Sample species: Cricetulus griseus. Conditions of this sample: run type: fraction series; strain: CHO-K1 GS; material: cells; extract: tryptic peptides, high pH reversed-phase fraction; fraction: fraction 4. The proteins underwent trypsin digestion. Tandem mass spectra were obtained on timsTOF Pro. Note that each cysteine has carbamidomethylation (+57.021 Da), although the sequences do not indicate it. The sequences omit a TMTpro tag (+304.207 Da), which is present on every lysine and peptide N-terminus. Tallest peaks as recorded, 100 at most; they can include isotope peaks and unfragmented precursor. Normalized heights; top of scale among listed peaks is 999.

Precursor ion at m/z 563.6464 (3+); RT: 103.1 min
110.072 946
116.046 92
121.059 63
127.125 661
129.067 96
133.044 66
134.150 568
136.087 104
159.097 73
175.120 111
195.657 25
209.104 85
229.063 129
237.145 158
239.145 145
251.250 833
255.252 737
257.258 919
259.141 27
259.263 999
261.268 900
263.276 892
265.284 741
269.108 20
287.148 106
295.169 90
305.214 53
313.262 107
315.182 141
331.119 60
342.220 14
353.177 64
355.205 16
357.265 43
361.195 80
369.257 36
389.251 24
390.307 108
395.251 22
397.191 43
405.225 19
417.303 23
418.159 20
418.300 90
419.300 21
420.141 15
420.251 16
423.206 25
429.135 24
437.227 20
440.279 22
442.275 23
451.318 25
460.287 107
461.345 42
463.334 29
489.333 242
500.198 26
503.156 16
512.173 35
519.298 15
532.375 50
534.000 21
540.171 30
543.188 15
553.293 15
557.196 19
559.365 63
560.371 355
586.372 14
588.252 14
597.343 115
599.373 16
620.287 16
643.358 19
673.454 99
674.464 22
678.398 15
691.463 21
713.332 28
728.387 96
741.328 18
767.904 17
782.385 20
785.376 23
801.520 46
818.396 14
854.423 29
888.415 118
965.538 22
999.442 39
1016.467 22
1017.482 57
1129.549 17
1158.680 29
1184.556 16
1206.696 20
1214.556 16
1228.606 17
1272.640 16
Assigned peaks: 175.120 -> y(1); 389.251 -> y(3); 460.287 -> y(4); 597.343 -> y(5); 728.387 -> y(6); 888.415 -> y(7); 1016.467 -> y(8); 1129.549 -> y(9); 418.300 -> b(1); 489.333 -> b(2); 560.371 -> b(3); 673.454 -> b(4); 801.520 -> b(5); 259.141 -> y(2)-NH3; 442.275 -> y(4)-H2O; 999.442 -> y(8)-NH3; 390.307 -> a(1); 461.345 -> a(2); 532.375 -> a(3); 429.135 -> CMH internal; 557.196 -> QCMH internal; 110.072 -> imm. H; 133.044 -> imm. C(cam); 305.214 -> intact tag; 127.125 -> reporter; 134.150 -> reporter; 419.300 -> b(1) 13C
Suggested sequence: IAALQCMHALTR (firm)
Molecular formula: C66[13C]7H126N20[15N]2O19S2
Intensity explained: 32%
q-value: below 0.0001
Precursor neutral mass: 1687.917 Da
Residues whose order the peaks leave open: L10-T11